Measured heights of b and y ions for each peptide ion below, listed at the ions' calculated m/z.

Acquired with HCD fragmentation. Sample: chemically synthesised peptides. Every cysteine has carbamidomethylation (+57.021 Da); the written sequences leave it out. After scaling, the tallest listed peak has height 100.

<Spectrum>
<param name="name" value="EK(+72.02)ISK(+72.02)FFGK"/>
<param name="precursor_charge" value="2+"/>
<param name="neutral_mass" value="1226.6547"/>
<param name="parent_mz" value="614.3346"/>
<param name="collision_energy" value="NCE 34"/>
<mass>147.1128 204.1343 330.1660 351.2027 393.2133 443.2500 498.2711 549.8134 698.3872 730.3981 785.4192 898.5033 1024.5350 1098.6194</mass>
<I>13.8 33.8 27.1 50.5 1.4 6.0 44.0 1.5 17.9 1.5 100.0 73.1 2.0 1.2</I>
<assignment>"y1" "y2" "b2" "y3" "y6^2+" "b3" "y4" "y8^2+" "y5" "b5" "y6" "y7" "b7" "y8"</assignment>
</Spectrum>

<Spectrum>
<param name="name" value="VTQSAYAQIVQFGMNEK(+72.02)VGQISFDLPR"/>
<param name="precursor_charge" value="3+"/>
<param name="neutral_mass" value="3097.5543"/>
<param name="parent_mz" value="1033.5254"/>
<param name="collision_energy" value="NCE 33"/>
<mass>175.1190 201.1234 272.1717 385.2558 487.2511 500.2827 647.3511 734.3832 847.4672 849.4101 962.4942 975.5258 1032.5472 1131.6157 1331.7318 1357.6602 1460.7744 1574.8173 1762.8793</mass>
<I>32.8 17.0 56.3 38.6 3.8 6.8 9.5 43.5 16.6 8.9 10.7 6.7 100.0 44.9 23.0 3.8 6.1 6.0 6.3</I>
<assignment>"y1" "b2" "y2" "y3" "b5" "y4" "y5" "y6" "y7" "b8" "b9" "y8" "y9" "y10" "y11" "b24^2+" "y12" "y13" "y15"</assignment>
</Spectrum>

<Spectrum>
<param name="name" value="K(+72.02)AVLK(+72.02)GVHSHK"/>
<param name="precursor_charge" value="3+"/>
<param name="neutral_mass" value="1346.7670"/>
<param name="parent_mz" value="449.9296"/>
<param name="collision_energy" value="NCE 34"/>
<mass>147.1128 254.6350 272.1605 284.1717 304.1692 332.6799 371.2037 371.2289 432.7379 484.3130 489.2800 508.2627 532.8086 538.8142 574.3328 664.3525 864.4686 977.5527</mass>
<I>34.4 6.2 55.6 29.1 2.9 1.7 32.2 71.2 33.9 11.8 38.6 43.6 6.7 19.4 12.1 100.0 78.4 38.7</I>
<assignment>"y1" "y4^2+" "b2" "y2" "y5^2+" "y6^2+" "y3" "b3" "y7^2+" "b4" "y8^2+" "y4" "b9^2+" "y9^2+" "y10^2+" "y6" "y7" "y8"</assignment>
</Spectrum>

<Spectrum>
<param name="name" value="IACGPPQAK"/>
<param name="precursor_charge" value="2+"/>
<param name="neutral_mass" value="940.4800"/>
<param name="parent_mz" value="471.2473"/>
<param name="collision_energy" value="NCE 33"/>
<mass>147.1128 185.1284 218.1499 270.6606 345.1591 379.1867 443.2613 540.3140 597.3355 757.3661 828.4033</mass>
<I>34.3 38.0 12.0 8.4 16.3 44.3 32.2 100.0 98.8 83.9 88.7</I>
<assignment>"y1" "b2" "y2" "y5^2+" "b3" "y7^2+" "y4" "y5" "y6" "y7" "y8"</assignment>
</Spectrum>

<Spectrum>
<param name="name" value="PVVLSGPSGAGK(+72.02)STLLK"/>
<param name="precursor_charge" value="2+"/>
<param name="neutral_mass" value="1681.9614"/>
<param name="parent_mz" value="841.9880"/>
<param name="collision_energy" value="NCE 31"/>
<mass>147.1128 197.1284 260.1969 296.1969 373.2809 409.2809 496.3130 553.3344 561.8113 565.8244 594.3351 637.8512 737.4192 761.4767 794.4407 818.4982 865.4778 889.5353 922.4993 946.5568 1033.5887 1122.6154 1130.6416 1187.6631 1209.6473 1274.6951 1310.6951 1387.7792 1486.8475 1585.9159</mass>
<I>9.0 100.0 9.6 77.1 0.7 19.0 6.4 3.7 2.5 0.4 2.3 2.1 1.5 4.5 1.3 7.7 1.8 1.3 0.2 5.6 2.9 1.1 22.1 34.4 0.5 35.4 0.7 22.0 12.7 0.6</I>
<assignment>"y1" "b2" "y2" "b3" "y3" "b4" "b5" "b6" "b12^2+" "y11^2+" "y12^2+" "y13^2+" "b8" "y6" "b9" "y7" "b10" "y8" "b11" "y9" "y10" "b12" "y11" "y12" "b13" "y13" "b14" "y14" "y15" "y16"</assignment>
</Spectrum>

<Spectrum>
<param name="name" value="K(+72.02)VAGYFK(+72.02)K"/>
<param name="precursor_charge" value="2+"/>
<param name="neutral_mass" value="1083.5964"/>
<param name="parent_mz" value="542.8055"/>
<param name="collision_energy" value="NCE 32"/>
<mass>147.1128 300.1918 347.2289 357.6947 371.2289 393.2133 494.2973 657.3607 714.3821 738.3821 785.4192 884.4876</mass>
<I>100.0 31.4 23.1 1.0 8.3 4.0 14.1 2.2 34.8 4.1 78.0 14.6</I>
<assignment>"y1" "b2" "y2" "y5^2+" "b3" "y6^2+" "y3" "y4" "y5" "b6" "y6" "y7"</assignment>
</Spectrum>

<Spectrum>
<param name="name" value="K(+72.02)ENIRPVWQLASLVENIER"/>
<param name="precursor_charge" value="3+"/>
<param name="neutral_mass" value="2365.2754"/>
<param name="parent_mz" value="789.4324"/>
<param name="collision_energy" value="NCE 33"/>
<mass>175.1190 304.1616 330.1660 444.2089 480.2614 531.2885 548.3009 612.3302 660.3311 668.8723 759.3995 872.4836 905.5021 909.5153 918.5043 959.5156 975.5258 1030.5527 1032.0679 1095.5946 1143.6368 1223.6531 1336.7372</mass>
<I>2.5 0.6 1.7 0.5 1.6 0.5 0.8 2.4 1.3 0.8 2.5 0.6 17.4 1.1 2.7 3.1 100.0 3.1 5.0 0.8 1.0 1.3 0.9</I>
<assignment>"y1" "y2" "b2" "b3" "y8^2+" "y4" "b8^2+" "b9^2+" "y5" "b10^2+" "y6" "y7" "y15^2+" "b7" "b15^2+" "y8" "b16^2+" "y9" "b17^2+" "b8" "y10" "b9" "b10"</assignment>
</Spectrum>

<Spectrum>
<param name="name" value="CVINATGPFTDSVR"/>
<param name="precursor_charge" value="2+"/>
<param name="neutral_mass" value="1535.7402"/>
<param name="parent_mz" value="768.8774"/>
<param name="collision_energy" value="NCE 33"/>
<mass>175.1190 260.1064 361.2194 373.1904 639.3279 821.4152 878.4366 979.4843 1050.5215 1164.5643 1277.6484</mass>
<I>95.6 100.0 24.4 14.1 18.3 44.7 64.6 95.5 48.7 77.0 62.5</I>
<assignment>"y1" "b2" "y3" "b3" "y12^2+" "y7" "y8" "y9" "y10" "y11" "y12"</assignment>
</Spectrum>

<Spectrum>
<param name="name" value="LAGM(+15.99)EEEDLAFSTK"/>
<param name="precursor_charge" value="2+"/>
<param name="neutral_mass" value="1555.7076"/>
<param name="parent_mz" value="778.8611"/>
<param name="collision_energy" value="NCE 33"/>
<mass>147.1128 185.1284 242.1499 248.1605 335.1925 389.1853 482.2609 553.2980 647.2705 666.3821 781.4091 891.3400 910.4517 1039.4943 1168.5369 1372.5936</mass>
<I>50.1 62.4 67.1 35.9 100.0 17.6 72.4 65.1 10.5 46.6 41.3 14.6 74.0 51.5 82.9 28.4</I>
<assignment>"y1" "b2" "b3" "y2" "y3" "b4" "y4" "y5" "b6" "y6" "y7" "b8" "y8" "y9" "y10" "y12"</assignment>
</Spectrum>

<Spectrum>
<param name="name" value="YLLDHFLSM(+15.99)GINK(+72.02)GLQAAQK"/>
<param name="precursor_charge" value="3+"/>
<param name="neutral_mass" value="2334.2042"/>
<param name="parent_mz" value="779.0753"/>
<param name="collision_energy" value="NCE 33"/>
<mass>147.1128 277.1547 346.2085 417.2456 545.3042 715.4097 789.3930 902.4771 915.5258 1029.5687 1193.5659</mass>
<I>88.3 38.6 19.3 42.7 34.5 100.0 29.6 24.9 27.4 70.6 44.3</I>
<assignment>"y1" "b2" "y3" "y4" "y5" "y7" "b6" "b7" "y8" "y9" "b10"</assignment>
</Spectrum>

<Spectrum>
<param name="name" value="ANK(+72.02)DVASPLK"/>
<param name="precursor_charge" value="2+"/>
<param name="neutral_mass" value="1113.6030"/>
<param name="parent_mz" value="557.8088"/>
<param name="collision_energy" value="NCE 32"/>
<mass>147.1128 186.0873 260.1969 336.1716 357.2496 386.2034 444.2816 465.2687 501.2303 522.2902 600.2988 614.3872 671.3359 729.4141 758.3679 929.5302 968.5048 1043.5731</mass>
<I>64.4 46.1 12.3 4.0 80.2 46.4 46.5 23.8 12.5 16.0 3.7 51.3 3.2 100.0 5.2 64.4 0.9 1.6</I>
<assignment>"y1" "b2" "y2" "b6^2+" "y3" "b3" "y4" "y8^2+" "b4" "y9^2+" "b5" "y6" "b6" "y7" "b7" "y8" "b9" "y9"</assignment>
</Spectrum>

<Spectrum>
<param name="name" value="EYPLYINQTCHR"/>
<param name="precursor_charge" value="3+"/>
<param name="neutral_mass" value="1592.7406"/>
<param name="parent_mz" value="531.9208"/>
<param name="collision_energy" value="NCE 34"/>
<mass>156.5926 175.1190 293.1132 312.1779 408.1825 464.7245 472.2085 546.2562 573.2562 602.7982 651.3246 701.3148 815.3577 928.4418 1091.5051 1204.5891</mass>
<I>2.1 52.9 6.7 14.9 22.4 20.9 29.7 40.5 44.2 21.6 20.7 27.1 100.0 43.4 46.9 8.7</I>
<assignment>"y2^2+" "y1" "b2" "y2" "y6^2+" "y7^2+" "y3" "y8^2+" "y4" "y9^2+" "y10^2+" "y5" "y6" "y7" "y8" "y9"</assignment>
</Spectrum>

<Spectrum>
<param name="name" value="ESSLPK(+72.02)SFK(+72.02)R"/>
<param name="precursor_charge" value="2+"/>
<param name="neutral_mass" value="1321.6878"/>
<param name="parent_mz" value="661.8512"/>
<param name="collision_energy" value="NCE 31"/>
<mass>175.1190 217.0819 304.1139 375.2350 417.1980 453.7558 510.2979 522.3035 609.3355 809.4516 906.5043 1019.5884 1106.6205 1193.6525</mass>
<I>25.1 8.1 18.2 6.6 3.2 68.3 4.3 4.9 20.5 9.8 100.0 3.3 5.2 0.5</I>
<assignment>"y1" "b2" "b3" "y2" "b4" "y6^2+" "y7^2+" "y3" "y4" "y5" "y6" "y7" "y8" "y9"</assignment>
</Spectrum>

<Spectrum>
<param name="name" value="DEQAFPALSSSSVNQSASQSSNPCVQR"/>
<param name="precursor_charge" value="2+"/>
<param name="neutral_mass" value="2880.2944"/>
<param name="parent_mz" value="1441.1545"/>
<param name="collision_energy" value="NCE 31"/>
<mass>175.1190 245.0768 303.1775 373.1354 402.2459 444.1725 562.2766 591.2409 659.3293 688.2937 759.3308 773.3723 860.4043 872.4149 947.4363 959.4469 1075.4949 1133.5110 1146.0377 1162.5270 1219.5719 1233.5641 1319.6113 1320.5961 1448.6547 1561.7129 1562.6976 1748.7981 1835.8301 1922.8621</mass>
<I>28.4 13.3 45.5 58.1 9.6 95.2 3.9 35.7 100.0 1.5 4.4 32.9 17.0 16.5 34.0 2.8 9.9 0.9 27.1 25.6 1.0 15.3 3.6 12.3 8.6 0.6 11.3 1.0 0.9 3.5</I>
<assignment>"y1" "b2" "y2" "b3" "y3" "b4" "y4" "b5" "y5" "b6" "b7" "y6" "y7" "b8" "y8" "b9" "y9" "b11" "y22^2+" "y10" "y23^2+" "y11" "b13" "y12" "y13" "b15" "y14" "y16" "y17" "y18"</assignment>
</Spectrum>